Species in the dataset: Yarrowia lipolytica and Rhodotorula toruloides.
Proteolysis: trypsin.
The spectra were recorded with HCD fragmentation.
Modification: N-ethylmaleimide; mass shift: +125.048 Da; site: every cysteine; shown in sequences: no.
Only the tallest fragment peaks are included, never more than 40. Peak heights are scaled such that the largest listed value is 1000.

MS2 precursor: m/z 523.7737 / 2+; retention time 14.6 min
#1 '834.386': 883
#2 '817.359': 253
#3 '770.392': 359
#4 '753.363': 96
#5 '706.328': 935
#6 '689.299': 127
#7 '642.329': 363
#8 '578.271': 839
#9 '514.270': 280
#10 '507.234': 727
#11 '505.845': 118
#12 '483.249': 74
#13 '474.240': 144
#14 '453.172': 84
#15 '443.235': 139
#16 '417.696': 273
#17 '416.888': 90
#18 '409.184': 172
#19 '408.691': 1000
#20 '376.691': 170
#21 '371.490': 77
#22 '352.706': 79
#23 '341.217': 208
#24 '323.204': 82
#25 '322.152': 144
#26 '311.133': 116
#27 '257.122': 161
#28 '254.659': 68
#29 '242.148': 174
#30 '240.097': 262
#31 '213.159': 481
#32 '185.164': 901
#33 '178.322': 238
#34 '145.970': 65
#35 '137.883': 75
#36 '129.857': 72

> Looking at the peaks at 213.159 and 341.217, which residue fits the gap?
gap=128.058; residue=glutamine (Q); residue mass=128.059

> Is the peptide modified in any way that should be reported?
Reportable modification: yes; oxidation on M8.

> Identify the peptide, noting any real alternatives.
- VLQQAGQM(+15.99)R (almost certain, 99%)

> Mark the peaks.
y6+ 706.328
a2+ 185.164
y7+ 834.386
y5+ 578.271
y4+ 507.234
b2+ 213.159
y6-CH4SO+ 642.329
y7-CH4SO+ 770.392
y5-CH4SO+ 514.270
y7++ 417.696
y7-NH3+ 817.359
b3+ 341.217
internal-LQ 242.148
y7-NH3++ 409.184
internal-QQ 257.122
y2+ 322.152
y8++ 474.240
y4-CH4SO+ 443.235
y6-NH3+ 689.299
b3-H2O+ 323.204

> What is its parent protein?
Importin-95 (AAT19DRAFT_10624, A0A2S9ZZB5, Rhodotorula toruloides), residues 728 to 736; the same sequence is also encoded elsewhere (other genes: 3).

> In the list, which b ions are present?
b2 and b3.

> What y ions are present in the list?
y2, y4, y5, y6, y7 and y8.

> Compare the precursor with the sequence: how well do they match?
The m/z calculates to 523.7742, so the error is -1.0 ppm.